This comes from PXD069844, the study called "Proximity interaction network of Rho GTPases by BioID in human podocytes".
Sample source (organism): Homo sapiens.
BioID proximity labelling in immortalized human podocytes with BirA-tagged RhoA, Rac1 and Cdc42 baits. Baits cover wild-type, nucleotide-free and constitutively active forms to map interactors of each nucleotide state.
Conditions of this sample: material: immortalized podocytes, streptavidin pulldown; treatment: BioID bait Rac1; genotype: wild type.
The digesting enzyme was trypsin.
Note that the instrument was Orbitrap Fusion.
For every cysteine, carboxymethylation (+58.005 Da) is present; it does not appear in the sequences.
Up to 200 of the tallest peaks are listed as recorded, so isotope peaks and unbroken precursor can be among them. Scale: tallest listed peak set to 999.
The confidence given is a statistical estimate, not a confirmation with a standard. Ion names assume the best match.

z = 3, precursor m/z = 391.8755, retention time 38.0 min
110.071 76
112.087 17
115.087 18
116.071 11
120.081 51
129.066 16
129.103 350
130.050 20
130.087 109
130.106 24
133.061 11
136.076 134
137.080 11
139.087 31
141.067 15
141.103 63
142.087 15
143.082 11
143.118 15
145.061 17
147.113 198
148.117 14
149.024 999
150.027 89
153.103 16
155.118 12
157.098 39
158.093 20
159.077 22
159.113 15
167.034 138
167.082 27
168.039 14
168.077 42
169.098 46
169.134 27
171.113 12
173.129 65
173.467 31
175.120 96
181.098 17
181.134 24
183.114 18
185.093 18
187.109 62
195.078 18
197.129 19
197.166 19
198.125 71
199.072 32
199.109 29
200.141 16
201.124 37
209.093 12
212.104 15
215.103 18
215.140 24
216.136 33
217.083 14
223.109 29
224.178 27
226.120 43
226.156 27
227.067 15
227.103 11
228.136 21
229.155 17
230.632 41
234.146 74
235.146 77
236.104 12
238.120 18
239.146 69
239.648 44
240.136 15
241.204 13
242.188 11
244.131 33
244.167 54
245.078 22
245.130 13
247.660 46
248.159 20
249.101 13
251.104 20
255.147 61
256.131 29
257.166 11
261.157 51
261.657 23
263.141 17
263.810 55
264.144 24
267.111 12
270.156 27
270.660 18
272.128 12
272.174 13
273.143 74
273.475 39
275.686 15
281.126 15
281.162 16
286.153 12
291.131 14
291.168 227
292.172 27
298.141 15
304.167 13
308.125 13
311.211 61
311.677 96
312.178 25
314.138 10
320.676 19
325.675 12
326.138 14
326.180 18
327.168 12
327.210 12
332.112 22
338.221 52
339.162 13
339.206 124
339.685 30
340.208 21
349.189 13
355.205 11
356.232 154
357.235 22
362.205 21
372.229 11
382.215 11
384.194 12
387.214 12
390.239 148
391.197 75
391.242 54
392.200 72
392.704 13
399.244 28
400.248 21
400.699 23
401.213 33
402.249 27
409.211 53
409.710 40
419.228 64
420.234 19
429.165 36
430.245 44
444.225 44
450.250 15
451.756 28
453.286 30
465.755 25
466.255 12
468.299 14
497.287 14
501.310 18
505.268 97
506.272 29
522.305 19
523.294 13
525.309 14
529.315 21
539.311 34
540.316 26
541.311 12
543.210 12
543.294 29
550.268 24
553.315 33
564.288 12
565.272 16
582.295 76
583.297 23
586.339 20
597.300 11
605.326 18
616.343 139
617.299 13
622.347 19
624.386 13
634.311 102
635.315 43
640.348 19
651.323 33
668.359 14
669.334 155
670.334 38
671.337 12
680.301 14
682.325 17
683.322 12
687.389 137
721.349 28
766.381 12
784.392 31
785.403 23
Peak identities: 147.113 = y1 +K | 234.146 = y2 +S | 291.168 = y3 +G | 390.239 = y4 +V | 505.268 = y5 +D | 634.311 = y6 +E | 721.349 = y7 +S | 242.188 = b2 +KI | 356.232 = b3 +N | 453.286 = b4 +P | 784.392 = b7 +SED | 129.103 = y1-H2O | 130.087 = y1-NH3 | 216.136 = y2-H2O | 372.229 = y4-H2O | 187.109 = y4-NH3^2 | 244.131 = y5-H2O^2 | 400.699 = y8-H2O^2 | 224.178 = b2-H2O | 338.221 = b3-H2O | 339.206 = b3-NH3 | 522.305 = b5-H2O | 523.294 = b5-NH3 | 326.180 = b6-H2O^2 | 766.381 = b7-H2O | 272.128 = internal-DVG | 314.138 = internal-PSE | 332.112 = internal-SED | 429.165 = internal-PSED | 130.106 = y1-H2O M+1 | 148.117 = y1 M+1 | 292.172 = y3 M+1 | 340.208 = b3-NH3 M+1 | 357.235 = b3 M+1 | 391.242 = y4 M+1 | 506.272 = y5 M+1 | 635.315 = y6 M+1
Interpretation: KINPSEDVGSK, 99%
Modifications: none; Formula: C49H84N14O19; Calculated mass: 1172.6037 Da; Precursor error: +0.8 ppm; Share of listed intensity explained: 28%; Bond coverage: 9 of 10; From protein: Protein ELYS (AHCTF1, Q8WYP5); Protein positions: 1979-1989; Stretches of unproven order: K1-I2